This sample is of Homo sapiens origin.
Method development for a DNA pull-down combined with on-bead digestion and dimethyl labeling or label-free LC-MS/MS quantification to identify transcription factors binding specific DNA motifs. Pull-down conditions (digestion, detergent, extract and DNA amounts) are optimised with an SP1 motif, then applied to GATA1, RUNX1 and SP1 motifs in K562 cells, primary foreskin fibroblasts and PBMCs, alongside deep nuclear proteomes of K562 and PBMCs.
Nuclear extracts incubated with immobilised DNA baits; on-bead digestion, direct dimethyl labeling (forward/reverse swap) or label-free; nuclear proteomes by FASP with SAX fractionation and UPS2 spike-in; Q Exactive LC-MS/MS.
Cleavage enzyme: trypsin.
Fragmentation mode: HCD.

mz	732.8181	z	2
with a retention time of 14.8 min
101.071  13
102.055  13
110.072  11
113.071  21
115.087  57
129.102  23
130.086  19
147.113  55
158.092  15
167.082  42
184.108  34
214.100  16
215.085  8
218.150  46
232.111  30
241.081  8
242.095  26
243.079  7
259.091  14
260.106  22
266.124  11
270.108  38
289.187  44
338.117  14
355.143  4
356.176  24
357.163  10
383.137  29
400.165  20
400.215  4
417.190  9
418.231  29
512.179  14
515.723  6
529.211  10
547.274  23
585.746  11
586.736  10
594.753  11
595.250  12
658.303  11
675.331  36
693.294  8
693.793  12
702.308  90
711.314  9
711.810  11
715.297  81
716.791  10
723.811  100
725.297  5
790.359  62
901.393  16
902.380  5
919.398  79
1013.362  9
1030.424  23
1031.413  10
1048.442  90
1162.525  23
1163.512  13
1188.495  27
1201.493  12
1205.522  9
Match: QMR(cit)EEDQEEAAK (99%)
Mods: citrullination on R3
Calculated mass: 1463.6198 Da
Intensity explained: 58%
Bond coverage: 10 of 11
Source protein: Ribosome biogenesis regulatory protein homolog (RRS1, Q15050)
Location: 291-302
Species: Homo sapiens
Measured neutral mass: 1463.622 Da
Order taken from the database: Q1-M2
Peaks accounted for:
147.113: y1
218.150: y2
289.187: y3
418.231: y4
547.274: y5
675.331: y6
790.359: y7
919.398: y8
1048.442: y9
1205.522: y10
260.106: b2
417.190: b3
129.102: y1-H2O
130.086: y1-NH3
400.215: y4-H2O
658.303: y6-NH3
901.393: y8-H2O
902.380: y8-NH3
1030.424: y9-H2O
1031.413: y9-NH3
515.723: y9-H2O 2+
1188.495: y10-NH3
594.753: y10-NH3 2+
242.095: b2-H2O
243.079: b2-NH3
400.165: b3-NH3
529.211: b4-NH3
101.071: a1
232.111: a2
723.811: parent-H2O 2+
241.081: int. EE-H2O
259.091: int. EE
102.055: E immonium
595.250: y10-NH3 2+ isotope